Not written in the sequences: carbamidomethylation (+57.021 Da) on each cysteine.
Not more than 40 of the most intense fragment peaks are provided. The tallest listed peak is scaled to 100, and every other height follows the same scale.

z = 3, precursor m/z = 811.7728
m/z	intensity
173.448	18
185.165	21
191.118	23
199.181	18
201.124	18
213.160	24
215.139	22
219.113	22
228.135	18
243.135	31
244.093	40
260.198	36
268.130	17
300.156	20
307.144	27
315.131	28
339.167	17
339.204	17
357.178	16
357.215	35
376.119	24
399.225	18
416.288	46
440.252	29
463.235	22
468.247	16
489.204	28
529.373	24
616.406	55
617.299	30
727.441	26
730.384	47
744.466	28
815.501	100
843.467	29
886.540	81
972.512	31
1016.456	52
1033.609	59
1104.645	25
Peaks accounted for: y8 at 815.501, y9 at 886.540, y10 at 1033.609, y6 at 616.406, b6 at 730.384, y4 at 416.288, int. NE at 244.093, y2 at 260.198, b3 at 357.215, int. EL at 243.135, b8 at 972.512, b5 at 617.299, b7 at 843.467, y7 at 744.466, int. DMEL at 489.204, int. NEA at 315.131, y7-NH3 at 727.441, y11 at 1104.645, int. DME at 376.119, y5 at 529.373, int. VI at 213.160, int. AF-CO at 191.118, int. EL-CO at 215.139, int. AF at 219.113, int. VI-CO at 185.165, int. LN at 228.135, int. SL at 201.124, b3-H2O at 339.204, int. ELN-H2O at 339.167, int. ELN at 357.178
Top candidate: LKDMELIELNEAFAAQSLGVIK picked at isotope +1 (90%)
PTMs: none
Bond coverage: 14 of 21
Residues whose order the peaks leave open: L1-D3, M4-E5, L9-E11, G19-V20, I21-K22

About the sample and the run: Taxon: Fusobacterium nucleatum subsp. nucleatum ATCC 23726. Recorded for this sample: strain: ATCC 23726; material: cells; genome: NZ_CP028109.1. Proteins were subjected to digestion with trypsin. Which instrument and fragmentation? Orbitrap Fusion and HCD.